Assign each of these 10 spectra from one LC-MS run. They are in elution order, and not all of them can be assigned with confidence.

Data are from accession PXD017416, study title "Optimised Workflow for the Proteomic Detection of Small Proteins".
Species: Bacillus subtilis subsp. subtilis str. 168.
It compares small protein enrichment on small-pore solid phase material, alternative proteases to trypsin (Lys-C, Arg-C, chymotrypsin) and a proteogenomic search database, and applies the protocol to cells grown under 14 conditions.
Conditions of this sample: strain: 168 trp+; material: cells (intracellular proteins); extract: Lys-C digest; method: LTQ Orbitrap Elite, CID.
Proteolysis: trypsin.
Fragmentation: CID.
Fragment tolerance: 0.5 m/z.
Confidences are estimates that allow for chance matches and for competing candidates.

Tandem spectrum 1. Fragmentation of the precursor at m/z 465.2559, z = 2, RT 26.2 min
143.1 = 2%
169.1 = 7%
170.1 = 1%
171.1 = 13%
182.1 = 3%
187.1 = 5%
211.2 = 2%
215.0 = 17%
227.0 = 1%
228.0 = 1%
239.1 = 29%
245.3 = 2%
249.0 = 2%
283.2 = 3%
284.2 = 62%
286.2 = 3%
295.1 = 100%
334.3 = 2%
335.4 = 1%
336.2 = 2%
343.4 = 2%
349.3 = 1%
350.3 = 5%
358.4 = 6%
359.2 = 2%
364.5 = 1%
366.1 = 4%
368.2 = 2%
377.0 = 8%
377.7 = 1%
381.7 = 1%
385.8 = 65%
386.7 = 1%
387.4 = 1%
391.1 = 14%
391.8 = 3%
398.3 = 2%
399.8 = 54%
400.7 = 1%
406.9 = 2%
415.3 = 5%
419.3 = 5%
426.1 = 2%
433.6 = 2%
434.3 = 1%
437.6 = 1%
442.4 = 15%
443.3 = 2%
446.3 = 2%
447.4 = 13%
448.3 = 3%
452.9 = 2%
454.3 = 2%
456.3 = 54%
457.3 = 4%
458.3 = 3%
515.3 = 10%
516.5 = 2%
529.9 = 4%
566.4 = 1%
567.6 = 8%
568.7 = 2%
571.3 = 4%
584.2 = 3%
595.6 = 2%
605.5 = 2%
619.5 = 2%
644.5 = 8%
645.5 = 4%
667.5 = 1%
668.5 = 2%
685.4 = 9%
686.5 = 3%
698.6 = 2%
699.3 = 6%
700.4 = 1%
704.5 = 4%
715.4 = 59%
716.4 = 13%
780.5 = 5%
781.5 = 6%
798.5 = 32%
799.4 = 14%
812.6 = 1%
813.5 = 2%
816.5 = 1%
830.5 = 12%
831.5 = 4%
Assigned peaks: {"a2": 187.1, "b2": 215.0, "y2": 245.3, "b3": 286.2, "y6^2": 358.4, "b7^2": 399.8, "b4": 415.3, "precursor-H2O^2": 456.3, "y4": 515.3, "y4 13C": 516.5, "b5": 571.3, "y5": 644.5, "y5 13C": 645.5, "b6": 685.4, "b6 13C": 686.5, "y6": 715.4, "y6 13C": 716.4, "b7-H2O": 780.5, "b7-NH3": 781.5, "b7": 798.5, "b7 13C": 799.4, "y7": 830.5, "y7 13C": 831.5}
Top hit: VDAERNLL (prob. 99%)
Modified residues: none; Matched intensity: 42%; Precursor neutral mass: 928.497 Da; Specificity: one end was not made by the enzyme

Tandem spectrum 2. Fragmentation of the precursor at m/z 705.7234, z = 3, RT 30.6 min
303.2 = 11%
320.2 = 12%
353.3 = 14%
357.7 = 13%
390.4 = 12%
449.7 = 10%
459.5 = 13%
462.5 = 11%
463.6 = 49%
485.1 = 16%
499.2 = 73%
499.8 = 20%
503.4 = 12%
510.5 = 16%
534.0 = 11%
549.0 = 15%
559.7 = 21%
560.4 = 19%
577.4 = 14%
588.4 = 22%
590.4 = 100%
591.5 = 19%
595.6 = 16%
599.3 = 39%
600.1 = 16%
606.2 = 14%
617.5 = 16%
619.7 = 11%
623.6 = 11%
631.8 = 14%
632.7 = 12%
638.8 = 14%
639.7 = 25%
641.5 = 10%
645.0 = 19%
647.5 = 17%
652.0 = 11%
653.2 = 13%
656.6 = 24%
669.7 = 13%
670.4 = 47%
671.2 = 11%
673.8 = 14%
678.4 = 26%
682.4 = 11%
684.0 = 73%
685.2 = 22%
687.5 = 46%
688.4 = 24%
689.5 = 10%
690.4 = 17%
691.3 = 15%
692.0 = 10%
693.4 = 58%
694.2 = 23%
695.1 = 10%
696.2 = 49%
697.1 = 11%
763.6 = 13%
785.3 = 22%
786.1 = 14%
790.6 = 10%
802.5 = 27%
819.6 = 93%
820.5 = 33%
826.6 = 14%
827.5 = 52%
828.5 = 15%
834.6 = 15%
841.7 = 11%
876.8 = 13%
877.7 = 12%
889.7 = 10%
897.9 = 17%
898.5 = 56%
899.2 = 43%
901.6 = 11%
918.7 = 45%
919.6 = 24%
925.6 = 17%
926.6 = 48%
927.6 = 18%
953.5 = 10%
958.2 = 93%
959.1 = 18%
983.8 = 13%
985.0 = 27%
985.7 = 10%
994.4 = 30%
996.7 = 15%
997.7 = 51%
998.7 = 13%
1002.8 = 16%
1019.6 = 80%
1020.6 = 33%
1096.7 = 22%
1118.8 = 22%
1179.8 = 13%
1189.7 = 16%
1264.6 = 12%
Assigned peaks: {"y2 or b2-NH3": 303.2, "b2": 320.2, "y3": 390.4, "b9^2": 499.2, "y4": 503.4, "y9^2": 510.5, "b10^2": 549.0, "y5": 590.4, "y5 13C": 591.5, "y11^2": 595.6, "b11^2 or b5-H2O": 599.3, "b5": 617.5, "y12^2": 645.0, "b14^2": 763.6, "y7-NH3": 802.5, "y7": 819.6, "y7 13C": 820.5, "b7": 827.5, "b7 13C": 828.5, "y17^2": 898.5, "y8": 918.7, "y8 13C": 919.6, "b8": 926.6, "b8 13C": 927.6, "b9": 997.7, "b9 13C": 998.7, "y9": 1019.6, "y9 13C": 1020.6, "b10": 1096.7, "y10": 1118.8, "y11": 1189.7}
Top hit: YRPQ[+0.9840]APIVAVTVNDSISRK (prob. 95%)
Modified residues: deamidation on Q4; Matched intensity: 42%; Precursor neutral mass: 2114.148 Da

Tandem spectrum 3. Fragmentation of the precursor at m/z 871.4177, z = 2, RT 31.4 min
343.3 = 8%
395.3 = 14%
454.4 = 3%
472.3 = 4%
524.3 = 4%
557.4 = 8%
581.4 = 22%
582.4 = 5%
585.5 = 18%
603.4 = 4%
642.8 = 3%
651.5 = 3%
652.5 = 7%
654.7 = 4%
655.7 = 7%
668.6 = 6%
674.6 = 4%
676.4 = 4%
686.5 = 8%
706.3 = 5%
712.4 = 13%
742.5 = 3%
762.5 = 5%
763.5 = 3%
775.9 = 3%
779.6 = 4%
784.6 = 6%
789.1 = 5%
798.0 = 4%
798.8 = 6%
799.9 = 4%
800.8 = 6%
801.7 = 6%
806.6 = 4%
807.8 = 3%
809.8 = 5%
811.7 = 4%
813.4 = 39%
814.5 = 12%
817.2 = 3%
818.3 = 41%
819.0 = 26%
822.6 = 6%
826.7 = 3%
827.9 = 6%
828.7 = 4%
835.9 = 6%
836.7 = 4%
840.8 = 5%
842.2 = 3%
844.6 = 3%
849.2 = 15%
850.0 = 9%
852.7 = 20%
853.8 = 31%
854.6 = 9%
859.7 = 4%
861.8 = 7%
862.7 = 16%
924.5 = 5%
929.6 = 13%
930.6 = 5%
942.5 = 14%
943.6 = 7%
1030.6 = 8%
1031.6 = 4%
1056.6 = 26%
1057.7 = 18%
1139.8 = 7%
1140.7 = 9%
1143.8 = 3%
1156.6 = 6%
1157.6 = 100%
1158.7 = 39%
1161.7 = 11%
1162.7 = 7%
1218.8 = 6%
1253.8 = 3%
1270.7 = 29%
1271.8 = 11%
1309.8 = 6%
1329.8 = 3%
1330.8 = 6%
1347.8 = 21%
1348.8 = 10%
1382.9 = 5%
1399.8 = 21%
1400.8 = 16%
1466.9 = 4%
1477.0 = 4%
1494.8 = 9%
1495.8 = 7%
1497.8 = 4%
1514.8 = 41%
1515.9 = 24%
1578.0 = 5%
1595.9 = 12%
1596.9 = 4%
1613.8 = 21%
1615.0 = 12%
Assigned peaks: {"b3": 343.3, "y3": 395.3, "b4-H2O": 454.4, "b4": 472.3, "y4": 524.3, "a5": 557.4, "y5": 581.4, "y5 13C": 582.4, "b5": 585.5, "b6-H2O": 668.6, "b6": 686.5, "y6": 712.4, "y7": 813.4, "y7 13C": 814.5, "precursor-H2O^2": 862.7, "y8-H2O": 924.5, "b8": 929.6, "b8 13C": 930.6, "y8": 942.5, "y8 13C": 943.6, "b9": 1030.6, "b9 13C": 1031.6, "y9": 1056.6, "y9 13C": 1057.7, "y10": 1157.6, "y10 13C": 1158.7, "b10": 1161.7, "b10 13C": 1162.7, "b11": 1218.8, "y11-NH3": 1253.8, "y11": 1270.7, "y11 13C": 1271.8, "b12-H2O": 1329.8, "b12-NH3": 1330.8, "b12": 1347.8, "b12 13C": 1348.8, "y12": 1399.8, "y12 13C": 1400.8, "b13": 1494.8, "b13 13C": 1495.8, "y13-NH3": 1497.8, "y13": 1514.8, "y13 13C": 1515.9, "b14": 1595.9, "b14 13C": 1596.9, "y14": 1613.8, "y14 13C": 1615.0}
Top hit: KVDEITNETMGQ[+0.9840]FTK (prob. 99%)
Modified residues: deamidation on Q12; Matched intensity: 66%; Precursor neutral mass: 1740.821 Da

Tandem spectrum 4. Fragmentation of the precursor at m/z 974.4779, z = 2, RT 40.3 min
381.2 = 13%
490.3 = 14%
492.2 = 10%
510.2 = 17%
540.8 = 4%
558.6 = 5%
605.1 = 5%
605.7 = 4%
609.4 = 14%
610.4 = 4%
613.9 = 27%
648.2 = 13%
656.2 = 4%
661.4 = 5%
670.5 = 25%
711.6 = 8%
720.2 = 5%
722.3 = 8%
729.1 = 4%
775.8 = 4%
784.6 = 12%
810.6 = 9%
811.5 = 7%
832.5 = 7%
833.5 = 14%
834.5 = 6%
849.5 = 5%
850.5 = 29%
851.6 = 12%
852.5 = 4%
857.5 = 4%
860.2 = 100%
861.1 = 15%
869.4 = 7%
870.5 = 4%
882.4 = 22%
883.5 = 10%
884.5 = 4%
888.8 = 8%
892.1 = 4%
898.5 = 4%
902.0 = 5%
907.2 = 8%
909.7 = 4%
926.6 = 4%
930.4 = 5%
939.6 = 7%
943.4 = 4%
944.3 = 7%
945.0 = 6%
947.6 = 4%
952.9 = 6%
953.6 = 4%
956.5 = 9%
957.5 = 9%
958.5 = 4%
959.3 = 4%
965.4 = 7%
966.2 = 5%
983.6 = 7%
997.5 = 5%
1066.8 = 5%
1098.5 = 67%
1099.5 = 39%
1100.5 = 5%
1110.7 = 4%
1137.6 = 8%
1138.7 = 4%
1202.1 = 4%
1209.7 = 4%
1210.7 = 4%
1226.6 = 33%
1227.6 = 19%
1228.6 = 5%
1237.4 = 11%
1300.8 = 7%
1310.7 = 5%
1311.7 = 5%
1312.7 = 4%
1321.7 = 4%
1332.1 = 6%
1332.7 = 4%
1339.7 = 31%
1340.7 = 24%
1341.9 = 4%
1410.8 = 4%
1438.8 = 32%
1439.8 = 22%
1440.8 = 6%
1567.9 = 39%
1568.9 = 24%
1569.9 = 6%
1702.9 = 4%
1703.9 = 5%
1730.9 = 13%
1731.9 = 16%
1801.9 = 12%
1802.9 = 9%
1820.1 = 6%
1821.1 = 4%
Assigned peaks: {"y3": 381.2, "b4": 492.2, "y4": 510.2, "y5": 609.4, "y5 13C": 610.4, "b10^2": 613.9, "b5": 648.2, "b11^2": 670.5, "y6": 722.3, "y12^2": 729.1, "b13^2": 784.6, "y13^2": 810.6, "y7-H2O": 832.5, "y7-NH3": 833.5, "y7-NH3 13C": 834.5, "y7": 850.5, "y7 13C": 851.6, "y14^2": 860.2, "b7": 882.4, "b7 13C": 883.5, "y8-H2O": 947.6, "b8": 983.6, "b9": 1098.5, "b9 13C": 1099.5, "y10": 1137.6, "y10 13C": 1138.7, "b10": 1226.6, "b10 13C": 1227.6, "y11": 1300.8, "b11-H2O": 1321.7, "b11": 1339.7, "b11 13C": 1340.7, "b12": 1438.8, "b13": 1567.9, "b13 13C": 1568.9, "a14": 1702.9, "b14": 1730.9, "b14 13C": 1731.9, "b15": 1801.9, "b15 13C": 1802.9}
Top hit: [+57.0215]-GDVYRYATDQIVEYAK (prob. 65%); else GD[+57.0215]VYRYATDQIVEYAK (prob. 5%)
The peaks do not settle the modification site.
Precursor neutral mass: 1946.941 Da

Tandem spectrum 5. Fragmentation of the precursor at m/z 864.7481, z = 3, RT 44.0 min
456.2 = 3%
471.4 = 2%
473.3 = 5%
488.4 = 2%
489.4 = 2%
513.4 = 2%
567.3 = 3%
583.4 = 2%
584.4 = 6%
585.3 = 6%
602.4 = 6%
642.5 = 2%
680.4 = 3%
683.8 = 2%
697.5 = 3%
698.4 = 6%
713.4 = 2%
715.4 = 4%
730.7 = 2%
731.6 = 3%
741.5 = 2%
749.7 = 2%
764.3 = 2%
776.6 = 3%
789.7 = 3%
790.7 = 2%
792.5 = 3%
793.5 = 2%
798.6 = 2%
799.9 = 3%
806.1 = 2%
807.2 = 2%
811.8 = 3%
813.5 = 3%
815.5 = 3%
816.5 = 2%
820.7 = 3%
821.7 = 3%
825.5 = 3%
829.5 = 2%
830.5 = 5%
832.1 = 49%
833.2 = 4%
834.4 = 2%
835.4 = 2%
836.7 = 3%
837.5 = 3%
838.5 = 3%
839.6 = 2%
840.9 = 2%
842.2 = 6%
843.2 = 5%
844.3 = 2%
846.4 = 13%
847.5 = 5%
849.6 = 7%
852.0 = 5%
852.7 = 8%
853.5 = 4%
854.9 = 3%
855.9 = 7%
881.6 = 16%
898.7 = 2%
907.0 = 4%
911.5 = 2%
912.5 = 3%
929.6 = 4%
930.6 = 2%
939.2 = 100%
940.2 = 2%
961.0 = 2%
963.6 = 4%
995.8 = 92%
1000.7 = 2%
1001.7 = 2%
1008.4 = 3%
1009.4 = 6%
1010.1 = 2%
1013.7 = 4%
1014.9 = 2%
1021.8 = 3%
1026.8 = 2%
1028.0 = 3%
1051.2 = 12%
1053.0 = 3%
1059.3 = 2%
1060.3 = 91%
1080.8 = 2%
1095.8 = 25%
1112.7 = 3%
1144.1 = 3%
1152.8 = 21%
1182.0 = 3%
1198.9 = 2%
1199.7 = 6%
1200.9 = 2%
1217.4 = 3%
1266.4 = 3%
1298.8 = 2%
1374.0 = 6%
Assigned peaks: {"b5": 473.3, "b6": 602.4, "b7": 715.4, "b8": 830.5, "y14^2": 832.1, "y15^2": 881.6, "b9": 929.6, "b9 13C": 930.6, "y16^2": 939.2, "y17^2": 995.8, "y18-H2O^2": 1051.2, "y18^2": 1060.3, "y19^2": 1095.8, "y20^2": 1152.8}
Top hit: ASENAEIDVPQAM[+15.9949]VDTELDRMLK isolated at M+1 (prob. 65%); else ASENAEIDVPQAMVDTELDRM[+15.9949]LK isolated at M+1 (prob. 25%)
The peaks do not settle the modification site.
Precursor neutral mass: 2591.222 Da (M+1 peak)

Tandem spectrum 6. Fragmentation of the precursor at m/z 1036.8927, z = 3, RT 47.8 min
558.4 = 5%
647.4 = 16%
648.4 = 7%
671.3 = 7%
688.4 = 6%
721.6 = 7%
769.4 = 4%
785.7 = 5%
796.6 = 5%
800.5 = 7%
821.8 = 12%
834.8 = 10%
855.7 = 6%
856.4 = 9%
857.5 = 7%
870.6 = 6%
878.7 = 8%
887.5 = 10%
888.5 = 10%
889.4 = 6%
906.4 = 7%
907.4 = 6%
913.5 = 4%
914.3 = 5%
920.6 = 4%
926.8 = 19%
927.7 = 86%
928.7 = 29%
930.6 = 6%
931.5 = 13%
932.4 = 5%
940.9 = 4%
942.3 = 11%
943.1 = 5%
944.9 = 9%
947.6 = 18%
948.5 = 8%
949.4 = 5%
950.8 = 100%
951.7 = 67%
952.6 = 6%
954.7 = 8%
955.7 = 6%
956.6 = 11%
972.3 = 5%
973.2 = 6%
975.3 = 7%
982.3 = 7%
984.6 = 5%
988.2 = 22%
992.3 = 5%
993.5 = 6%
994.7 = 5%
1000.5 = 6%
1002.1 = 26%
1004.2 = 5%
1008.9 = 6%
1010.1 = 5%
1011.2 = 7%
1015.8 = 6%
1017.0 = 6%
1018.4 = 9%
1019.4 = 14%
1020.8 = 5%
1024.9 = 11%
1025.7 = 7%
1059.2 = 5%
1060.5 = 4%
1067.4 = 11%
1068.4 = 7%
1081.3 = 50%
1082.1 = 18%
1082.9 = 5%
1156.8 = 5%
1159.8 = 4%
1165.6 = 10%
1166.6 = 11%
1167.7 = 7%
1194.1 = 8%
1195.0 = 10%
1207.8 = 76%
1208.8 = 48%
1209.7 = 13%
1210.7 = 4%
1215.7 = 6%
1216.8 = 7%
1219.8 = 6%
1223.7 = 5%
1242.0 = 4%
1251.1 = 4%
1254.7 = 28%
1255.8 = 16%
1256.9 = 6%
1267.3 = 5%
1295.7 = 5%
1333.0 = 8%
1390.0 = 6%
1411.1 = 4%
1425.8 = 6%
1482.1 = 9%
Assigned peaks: {"y6": 721.6, "b25^3 or y25-H2O^3": 926.8, "b17^2": 927.7, "y8": 947.6, "y8 13C": 948.5, "y16^2": 950.8, "b27^3": 988.2, "b10": 993.5, "b19^2": 1024.9, "b20^2": 1081.3, "b22^2": 1194.1, "b12": 1207.8, "b12 13C": 1208.8, "y11": 1254.7, "y11 13C": 1255.8}
Top hit: GRVSQVLGPVVDVRFEDGHLPEIYNAIK isolated at M+1 (prob. 60%); else GRVSQ[+0.9840]VLGPVVDVRFEDGHLPEIYNAIK (prob. 10%)
The extra dalton could be deamidation or an isotope peak.
Precursor neutral mass: 3107.656 Da (M+1 peak)

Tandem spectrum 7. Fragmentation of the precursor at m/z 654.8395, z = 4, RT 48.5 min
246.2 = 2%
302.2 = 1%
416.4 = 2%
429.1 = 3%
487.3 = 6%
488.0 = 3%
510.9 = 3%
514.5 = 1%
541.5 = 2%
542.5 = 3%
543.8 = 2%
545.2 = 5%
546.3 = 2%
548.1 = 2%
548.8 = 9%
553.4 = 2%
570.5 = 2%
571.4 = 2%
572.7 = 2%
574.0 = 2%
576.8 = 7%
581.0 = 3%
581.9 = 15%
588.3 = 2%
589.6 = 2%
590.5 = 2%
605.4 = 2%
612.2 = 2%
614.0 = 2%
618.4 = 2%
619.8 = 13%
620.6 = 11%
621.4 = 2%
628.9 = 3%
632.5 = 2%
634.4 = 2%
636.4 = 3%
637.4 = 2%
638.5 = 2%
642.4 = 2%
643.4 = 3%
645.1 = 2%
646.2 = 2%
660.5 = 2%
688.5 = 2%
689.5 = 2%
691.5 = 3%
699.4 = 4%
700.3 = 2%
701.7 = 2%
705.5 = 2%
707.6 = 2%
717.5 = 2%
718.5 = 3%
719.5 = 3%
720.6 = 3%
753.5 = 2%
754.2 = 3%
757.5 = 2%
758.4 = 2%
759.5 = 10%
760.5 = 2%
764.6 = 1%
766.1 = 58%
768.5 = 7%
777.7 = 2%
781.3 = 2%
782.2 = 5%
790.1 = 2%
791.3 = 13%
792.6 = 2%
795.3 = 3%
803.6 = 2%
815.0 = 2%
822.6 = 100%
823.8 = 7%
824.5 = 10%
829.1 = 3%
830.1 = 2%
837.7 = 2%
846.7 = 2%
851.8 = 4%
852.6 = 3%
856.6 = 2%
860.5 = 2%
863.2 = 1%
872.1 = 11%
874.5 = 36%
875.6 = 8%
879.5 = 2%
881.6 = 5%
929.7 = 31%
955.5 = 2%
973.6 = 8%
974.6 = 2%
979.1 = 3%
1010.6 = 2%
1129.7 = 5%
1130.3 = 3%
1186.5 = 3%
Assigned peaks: {"y2": 246.2, "b14^3": 548.8, "b15^3": 581.9, "y6-NH3": 643.4, "y12^2": 688.5, "y7": 759.5, "y7 13C": 760.5, "b13^2": 766.1, "b21^3": 791.3, "b14^2": 822.6, "b22^3": 824.5, "y16^2": 860.5, "b15^2": 872.1, "y8": 874.5, "y8 13C": 875.6, "b16^2": 929.7, "y9": 973.6, "y9 13C": 974.6, "b17^2": 979.1, "b20^2": 1129.7}
Top hit: LRPFLLR[+0.9840]DGGDC[+57.0215]ELVDVDEGIVK (prob. 40%); else LR[+0.9840]PFLLRDGGDC[+57.0215]ELVDVDEGIVK (prob. 15%)
The peaks do not settle the modification site.
Precursor neutral mass: 2615.329 Da

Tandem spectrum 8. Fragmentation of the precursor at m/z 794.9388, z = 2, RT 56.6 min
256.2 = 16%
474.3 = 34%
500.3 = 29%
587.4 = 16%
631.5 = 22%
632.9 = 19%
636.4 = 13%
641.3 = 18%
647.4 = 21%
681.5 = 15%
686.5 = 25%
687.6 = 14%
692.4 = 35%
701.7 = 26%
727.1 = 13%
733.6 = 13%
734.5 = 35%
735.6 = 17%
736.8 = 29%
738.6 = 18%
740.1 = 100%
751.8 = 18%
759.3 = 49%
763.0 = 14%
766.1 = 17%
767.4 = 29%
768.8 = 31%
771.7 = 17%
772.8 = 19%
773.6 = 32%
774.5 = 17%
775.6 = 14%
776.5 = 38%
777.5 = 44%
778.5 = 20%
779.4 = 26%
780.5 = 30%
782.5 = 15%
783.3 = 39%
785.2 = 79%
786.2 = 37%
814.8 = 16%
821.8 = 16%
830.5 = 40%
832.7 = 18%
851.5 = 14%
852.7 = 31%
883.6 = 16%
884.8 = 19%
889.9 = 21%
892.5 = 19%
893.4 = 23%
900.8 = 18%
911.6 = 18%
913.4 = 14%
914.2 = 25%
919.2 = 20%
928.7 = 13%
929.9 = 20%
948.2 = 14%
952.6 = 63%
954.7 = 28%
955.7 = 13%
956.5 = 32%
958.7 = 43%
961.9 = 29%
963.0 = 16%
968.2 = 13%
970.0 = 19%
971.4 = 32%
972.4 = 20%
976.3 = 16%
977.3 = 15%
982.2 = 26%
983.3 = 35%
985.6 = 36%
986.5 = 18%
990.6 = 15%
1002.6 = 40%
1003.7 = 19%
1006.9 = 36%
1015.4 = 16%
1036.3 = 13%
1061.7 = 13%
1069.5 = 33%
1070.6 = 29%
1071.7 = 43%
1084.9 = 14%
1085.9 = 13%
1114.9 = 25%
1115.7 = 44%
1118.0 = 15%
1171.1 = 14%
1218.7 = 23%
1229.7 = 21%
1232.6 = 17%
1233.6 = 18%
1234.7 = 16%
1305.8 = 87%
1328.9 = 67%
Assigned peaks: {"a2": 256.2, "y4": 474.3, "b4-H2O": 500.3, "y5": 587.4, "b5": 631.5, "y7": 830.5, "y8": 958.7, "b8-NH3": 985.6, "b8-NH3 13C": 986.5, "b8": 1002.6, "b8 13C": 1003.7, "y9": 1071.7, "b9": 1115.7, "y10": 1218.7, "b10": 1229.7, "y11": 1305.8, "b11": 1328.9}
Top hit: [+57.0215]-LISFLQNELNVNK (prob. 65%)
Precursor neutral mass: 1587.863 Da

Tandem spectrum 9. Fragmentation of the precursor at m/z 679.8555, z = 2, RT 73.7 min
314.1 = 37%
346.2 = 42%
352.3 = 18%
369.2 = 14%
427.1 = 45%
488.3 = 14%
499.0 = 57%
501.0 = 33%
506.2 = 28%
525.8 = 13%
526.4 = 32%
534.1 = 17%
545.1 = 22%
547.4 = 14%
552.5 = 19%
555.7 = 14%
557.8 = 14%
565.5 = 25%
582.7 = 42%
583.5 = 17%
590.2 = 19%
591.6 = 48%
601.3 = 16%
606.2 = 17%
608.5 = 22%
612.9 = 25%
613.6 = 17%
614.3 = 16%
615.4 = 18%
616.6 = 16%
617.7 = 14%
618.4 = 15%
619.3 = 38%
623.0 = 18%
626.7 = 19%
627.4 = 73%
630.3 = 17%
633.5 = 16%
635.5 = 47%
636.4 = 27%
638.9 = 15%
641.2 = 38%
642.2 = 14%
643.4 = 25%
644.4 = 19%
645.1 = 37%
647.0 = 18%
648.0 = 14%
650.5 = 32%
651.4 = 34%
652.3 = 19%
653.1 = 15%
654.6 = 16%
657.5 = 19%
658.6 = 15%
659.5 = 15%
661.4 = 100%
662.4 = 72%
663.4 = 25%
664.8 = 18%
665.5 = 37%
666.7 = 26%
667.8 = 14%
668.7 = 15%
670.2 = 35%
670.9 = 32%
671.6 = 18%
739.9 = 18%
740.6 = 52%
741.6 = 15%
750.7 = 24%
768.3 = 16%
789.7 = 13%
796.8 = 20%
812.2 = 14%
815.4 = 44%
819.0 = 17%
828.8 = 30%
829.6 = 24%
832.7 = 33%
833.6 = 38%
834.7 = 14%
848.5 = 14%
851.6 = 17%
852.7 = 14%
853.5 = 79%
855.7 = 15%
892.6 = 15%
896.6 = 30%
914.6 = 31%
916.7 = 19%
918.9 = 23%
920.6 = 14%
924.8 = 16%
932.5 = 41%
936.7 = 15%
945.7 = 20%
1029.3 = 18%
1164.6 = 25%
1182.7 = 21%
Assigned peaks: {"b3": 314.1, "b4": 427.1, "y5": 506.2, "b5": 526.4, "y6": 619.3, "b6": 641.2, "b6 13C": 642.2, "b7": 740.6, "b7 13C": 741.6, "y8": 833.6, "y8 13C": 834.7, "b8": 853.5, "y9": 932.5, "b11-H2O": 1164.6, "b11": 1182.7}
Top hit: [+26.0157]-TGEIVDVIDTIAS (prob. 90%)
Modified residues: an acetaldehyde adduct on the N-terminus; Matched intensity: 20%; Precursor neutral mass: 1357.696 Da

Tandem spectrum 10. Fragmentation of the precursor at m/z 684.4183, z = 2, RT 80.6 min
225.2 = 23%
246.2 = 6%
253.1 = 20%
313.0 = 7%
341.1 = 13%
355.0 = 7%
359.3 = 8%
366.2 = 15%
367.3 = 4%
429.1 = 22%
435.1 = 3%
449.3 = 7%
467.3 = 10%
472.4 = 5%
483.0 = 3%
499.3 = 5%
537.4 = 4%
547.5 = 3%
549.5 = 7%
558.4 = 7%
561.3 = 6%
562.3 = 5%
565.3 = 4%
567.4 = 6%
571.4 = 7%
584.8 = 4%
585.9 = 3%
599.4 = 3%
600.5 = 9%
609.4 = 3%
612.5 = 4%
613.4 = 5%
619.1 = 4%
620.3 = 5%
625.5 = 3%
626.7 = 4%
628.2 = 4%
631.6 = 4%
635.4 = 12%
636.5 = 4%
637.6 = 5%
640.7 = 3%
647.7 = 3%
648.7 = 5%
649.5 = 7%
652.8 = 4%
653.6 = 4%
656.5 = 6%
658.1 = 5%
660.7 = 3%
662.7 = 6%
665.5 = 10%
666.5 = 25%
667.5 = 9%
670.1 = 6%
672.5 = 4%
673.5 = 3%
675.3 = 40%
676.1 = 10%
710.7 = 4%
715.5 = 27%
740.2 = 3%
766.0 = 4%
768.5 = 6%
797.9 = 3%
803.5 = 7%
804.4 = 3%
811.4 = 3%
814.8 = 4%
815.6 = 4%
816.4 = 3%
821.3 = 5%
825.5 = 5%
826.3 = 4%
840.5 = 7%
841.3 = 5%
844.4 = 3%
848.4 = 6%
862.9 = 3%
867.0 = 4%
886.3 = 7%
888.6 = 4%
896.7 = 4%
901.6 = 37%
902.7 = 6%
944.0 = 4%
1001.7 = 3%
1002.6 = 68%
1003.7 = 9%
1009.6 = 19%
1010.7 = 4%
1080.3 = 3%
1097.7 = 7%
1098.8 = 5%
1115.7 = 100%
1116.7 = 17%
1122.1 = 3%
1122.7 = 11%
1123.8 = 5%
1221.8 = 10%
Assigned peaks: {"a2": 225.2, "y2": 246.2, "b2": 253.1, "y3": 359.3, "b3": 366.2, "b3 13C": 367.3, "b4-H2O": 449.3, "b4": 467.3, "y4": 472.4, "y5": 600.5, "a5": 625.5, "b5-H2O": 635.4, "b5-H2O 13C": 636.5, "b5": 653.6, "precursor-H2O^2": 675.3, "y6": 715.5, "b6": 768.5, "b7": 896.7, "y7": 901.6, "y7 13C": 902.7, "y8": 1002.6, "y8 13C": 1003.7, "b8": 1009.6, "b8 13C": 1010.7, "y9-H2O": 1097.7, "y9-H2O 13C": 1098.8, "y9": 1115.7, "y9 13C": 1116.7, "b9": 1122.7, "b9 13C": 1123.8, "b10": 1221.8}
Top hit: [+26.0157]-LILTWDQLIVK (prob. 80%)
Precursor neutral mass: 1366.822 Da